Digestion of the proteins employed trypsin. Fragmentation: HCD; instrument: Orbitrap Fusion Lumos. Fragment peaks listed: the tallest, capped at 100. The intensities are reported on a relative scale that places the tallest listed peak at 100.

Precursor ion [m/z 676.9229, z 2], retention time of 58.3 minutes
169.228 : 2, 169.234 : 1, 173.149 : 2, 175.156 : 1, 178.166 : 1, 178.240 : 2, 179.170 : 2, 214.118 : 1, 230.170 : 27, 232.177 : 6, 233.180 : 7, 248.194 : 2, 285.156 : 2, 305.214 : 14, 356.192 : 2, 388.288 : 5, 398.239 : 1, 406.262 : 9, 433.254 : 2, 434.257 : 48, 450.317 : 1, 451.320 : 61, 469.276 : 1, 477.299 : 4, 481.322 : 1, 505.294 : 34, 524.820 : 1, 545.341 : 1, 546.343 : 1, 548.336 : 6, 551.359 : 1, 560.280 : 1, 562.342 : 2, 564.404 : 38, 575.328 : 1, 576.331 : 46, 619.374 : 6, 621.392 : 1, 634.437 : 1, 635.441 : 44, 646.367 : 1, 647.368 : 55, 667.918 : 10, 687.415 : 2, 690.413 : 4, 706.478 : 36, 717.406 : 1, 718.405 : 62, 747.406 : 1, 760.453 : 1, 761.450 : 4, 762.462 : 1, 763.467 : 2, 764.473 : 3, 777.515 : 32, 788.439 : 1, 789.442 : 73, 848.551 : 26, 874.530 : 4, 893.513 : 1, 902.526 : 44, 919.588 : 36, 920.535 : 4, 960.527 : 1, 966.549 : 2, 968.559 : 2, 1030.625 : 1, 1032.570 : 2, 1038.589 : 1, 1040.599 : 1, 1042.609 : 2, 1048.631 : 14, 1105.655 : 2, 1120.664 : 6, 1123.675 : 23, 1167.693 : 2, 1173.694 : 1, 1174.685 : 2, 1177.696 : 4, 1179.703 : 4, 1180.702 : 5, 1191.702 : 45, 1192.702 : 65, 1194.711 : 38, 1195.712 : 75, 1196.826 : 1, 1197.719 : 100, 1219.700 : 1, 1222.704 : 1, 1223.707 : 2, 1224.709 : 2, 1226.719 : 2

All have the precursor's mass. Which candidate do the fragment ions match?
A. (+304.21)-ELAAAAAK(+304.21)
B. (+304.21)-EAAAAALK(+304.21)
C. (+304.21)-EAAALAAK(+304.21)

The answer is B, (+304.21)-EAAAAALK(+304.21). Looking at matched b and y ions, we get 5 for A, 14 for B and 11 for C.

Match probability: 99%
Ion assignments: 789.442 b6; 718.405 b5; 451.320 y1; 647.368 b4; 434.257 b1; 576.331 b3; 902.526 b7; 635.441 y3; 564.404 y2; 706.478 y4; 919.588 y7; 505.294 b2; 777.515 y5; 848.551 y6; 305.214 intact tag; 667.918 parent-H2O(2+); 406.262 a1; 619.374 a4; 548.336 a3; 477.299 a2; 874.530 a7; 690.413 a5; 761.450 a6; 285.156 internal-AAAA; 214.118 internal-AAA